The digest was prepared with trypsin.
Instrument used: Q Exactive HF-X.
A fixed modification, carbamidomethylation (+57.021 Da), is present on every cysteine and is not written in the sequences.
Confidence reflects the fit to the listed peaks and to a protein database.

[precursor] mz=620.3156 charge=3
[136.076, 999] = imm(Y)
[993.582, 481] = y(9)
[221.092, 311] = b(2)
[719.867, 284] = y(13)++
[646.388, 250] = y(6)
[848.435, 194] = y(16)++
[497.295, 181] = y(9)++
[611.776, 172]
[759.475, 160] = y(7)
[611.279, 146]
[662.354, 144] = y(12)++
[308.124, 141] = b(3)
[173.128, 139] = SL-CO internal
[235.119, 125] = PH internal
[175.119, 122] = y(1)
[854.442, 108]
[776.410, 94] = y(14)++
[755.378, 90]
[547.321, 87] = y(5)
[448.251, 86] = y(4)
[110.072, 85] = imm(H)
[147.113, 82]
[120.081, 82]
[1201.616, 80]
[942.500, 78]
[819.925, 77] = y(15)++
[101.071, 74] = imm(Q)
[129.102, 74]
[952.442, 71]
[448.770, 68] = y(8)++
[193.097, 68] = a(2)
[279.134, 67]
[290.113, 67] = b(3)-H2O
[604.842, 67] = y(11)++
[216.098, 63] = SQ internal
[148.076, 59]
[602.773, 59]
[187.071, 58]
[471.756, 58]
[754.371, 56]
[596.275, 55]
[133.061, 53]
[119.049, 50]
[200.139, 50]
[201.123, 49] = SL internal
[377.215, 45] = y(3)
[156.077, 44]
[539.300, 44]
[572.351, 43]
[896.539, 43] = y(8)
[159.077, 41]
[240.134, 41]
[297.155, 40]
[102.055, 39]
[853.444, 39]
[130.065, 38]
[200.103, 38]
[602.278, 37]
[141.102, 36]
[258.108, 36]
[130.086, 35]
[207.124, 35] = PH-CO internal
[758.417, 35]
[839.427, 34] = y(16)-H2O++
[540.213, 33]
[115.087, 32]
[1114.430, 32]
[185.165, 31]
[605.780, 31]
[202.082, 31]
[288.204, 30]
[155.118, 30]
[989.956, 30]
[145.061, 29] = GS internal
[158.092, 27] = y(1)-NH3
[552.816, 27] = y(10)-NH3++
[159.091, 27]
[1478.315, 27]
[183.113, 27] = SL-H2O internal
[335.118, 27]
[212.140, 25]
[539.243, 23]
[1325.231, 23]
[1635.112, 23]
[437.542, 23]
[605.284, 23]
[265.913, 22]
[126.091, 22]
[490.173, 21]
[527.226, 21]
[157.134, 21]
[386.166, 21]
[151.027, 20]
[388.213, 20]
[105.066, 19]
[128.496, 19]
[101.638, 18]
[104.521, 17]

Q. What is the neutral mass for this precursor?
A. Applying (m/z − 1.00728) × 3 yields 1857.925 Da.

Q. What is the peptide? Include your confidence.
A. {"YGSLDDSQPHIVVATTR": "high"}
Apparently also in the isolation window: DAAQVTDSYLR [z=2] - b(2) 187.071, b(3) 258.108, y(2) 288.204, b(4) 386.166, y(6) 754.371, y(7) 853.444